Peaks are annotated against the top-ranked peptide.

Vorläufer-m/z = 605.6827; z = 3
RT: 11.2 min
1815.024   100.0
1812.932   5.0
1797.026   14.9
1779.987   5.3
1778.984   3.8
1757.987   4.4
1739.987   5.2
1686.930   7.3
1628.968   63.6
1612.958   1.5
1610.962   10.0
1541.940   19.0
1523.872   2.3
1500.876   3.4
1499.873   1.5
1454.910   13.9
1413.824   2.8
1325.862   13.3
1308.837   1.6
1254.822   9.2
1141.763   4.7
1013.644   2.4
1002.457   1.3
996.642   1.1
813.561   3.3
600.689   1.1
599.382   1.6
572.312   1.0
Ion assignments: precursor 1815.024, y14 1628.968, y13 1541.940, y12 1454.910, y11 1325.862, y14-H2O 1610.962, y10 1254.822, y15-H2O 1739.987, y9 1141.763, y15 1757.987, y6 813.561, y8 1013.644, y13-H2O 1523.872, y11-NH3 1308.837, b10 1002.457, y8-NH3 996.642
Best match: GESSEALKAEKRRLIK (prob. 0.99)
Mods: none | Monoisotopic mass: 1814.0374 Da | Backbone bonds with an ion: 9 of 15 | Measured neutral mass: 1814.026 Da

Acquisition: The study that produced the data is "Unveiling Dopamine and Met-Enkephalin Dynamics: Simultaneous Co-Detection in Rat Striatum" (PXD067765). Derived from Rattus norvegicus. Recorded for this sample: material: striatal slice releasate; extract: C18 microbead capture. Undigested sample; no protease applied. The instrument in this experiment was timsTOF Pro 2.